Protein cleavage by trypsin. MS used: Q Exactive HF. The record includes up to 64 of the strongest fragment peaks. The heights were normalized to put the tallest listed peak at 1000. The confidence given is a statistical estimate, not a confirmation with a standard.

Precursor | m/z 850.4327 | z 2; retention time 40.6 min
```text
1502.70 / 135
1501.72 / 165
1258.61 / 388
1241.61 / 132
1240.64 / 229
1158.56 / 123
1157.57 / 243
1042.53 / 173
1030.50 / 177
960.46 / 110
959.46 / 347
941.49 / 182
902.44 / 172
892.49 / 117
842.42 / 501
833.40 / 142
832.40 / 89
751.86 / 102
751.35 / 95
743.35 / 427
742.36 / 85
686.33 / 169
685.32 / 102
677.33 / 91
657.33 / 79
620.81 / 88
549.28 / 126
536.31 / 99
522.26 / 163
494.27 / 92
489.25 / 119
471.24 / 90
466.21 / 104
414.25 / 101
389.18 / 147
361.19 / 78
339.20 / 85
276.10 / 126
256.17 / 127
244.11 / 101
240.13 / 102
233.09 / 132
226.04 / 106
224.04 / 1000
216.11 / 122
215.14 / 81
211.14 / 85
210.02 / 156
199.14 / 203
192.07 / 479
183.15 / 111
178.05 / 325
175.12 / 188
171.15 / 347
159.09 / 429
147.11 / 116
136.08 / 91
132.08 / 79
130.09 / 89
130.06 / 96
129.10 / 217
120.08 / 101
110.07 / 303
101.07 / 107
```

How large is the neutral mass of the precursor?
The expression (m/z − 1.00728) × 2 evaluates to 1698.851 Da.

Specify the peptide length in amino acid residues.
15 residues in total.

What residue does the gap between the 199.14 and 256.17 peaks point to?
The interval measures 57.03 and matches glycine (G), residue mass 57.02.

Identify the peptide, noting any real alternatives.
- VVGWTDTVVGHSWTR (prob. 0.99)

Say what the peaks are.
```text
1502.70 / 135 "?"
1501.72 / 165 "y13"
1258.61 / 388 "y11"
1241.61 / 132 "?"
1240.64 / 229 "?"
1158.56 / 123 "?"
1157.57 / 243 "y10"
1042.53 / 173 "y9"
1030.50 / 177 "?"
960.46 / 110 "?"
959.46 / 347 "?"
941.49 / 182 "y8"
902.44 / 172 "?"
892.49 / 117 "?"
842.42 / 501 "y7"
833.40 / 142 "?"
832.40 / 89 "?"
751.86 / 102 "y13^2 13C"
751.35 / 95 "y13^2"
743.35 / 427 "y6"
742.36 / 85 "y13-H2O^2"
686.33 / 169 "y5"
685.32 / 102 "?"
677.33 / 91 "?"
657.33 / 79 "?"
620.81 / 88 "y11-H2O^2"
549.28 / 126 "y4"
536.31 / 99 "?"
522.26 / 163 "?"
494.27 / 92 "?"
489.25 / 119 "?"
471.24 / 90 "y8^2"
466.21 / 104 "?"
414.25 / 101 "?"
389.18 / 147 "?"
361.19 / 78 "?"
339.20 / 85 "?"
276.10 / 126 "?"
256.17 / 127 "b3"
244.11 / 101 "?"
240.13 / 102 "?"
233.09 / 132 "?"
226.04 / 106 "?"
224.04 / 1000 "?"
216.11 / 122 "?"
215.14 / 81 "?"
211.14 / 85 "?"
210.02 / 156 "?"
199.14 / 203 "b2"
192.07 / 479 "?"
183.15 / 111 "?"
178.05 / 325 "?"
175.12 / 188 "y1"
171.15 / 347 "a2"
159.09 / 429 "Imm-W"
147.11 / 116 "?"
136.08 / 91 "?"
132.08 / 79 "?"
130.09 / 89 "?"
130.06 / 96 "?"
129.10 / 217 "?"
120.08 / 101 "?"
110.07 / 303 "Imm-H"
101.07 / 107 "?"
```

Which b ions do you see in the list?
b2 and b3.

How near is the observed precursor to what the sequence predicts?
Theory gives m/z 850.4312; the error is then +1.8 ppm.

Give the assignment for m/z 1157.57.
At m/z 1157.57 the ion is y10, which denotes the last 10 residues (DTVVGHSWTR), charge 1+.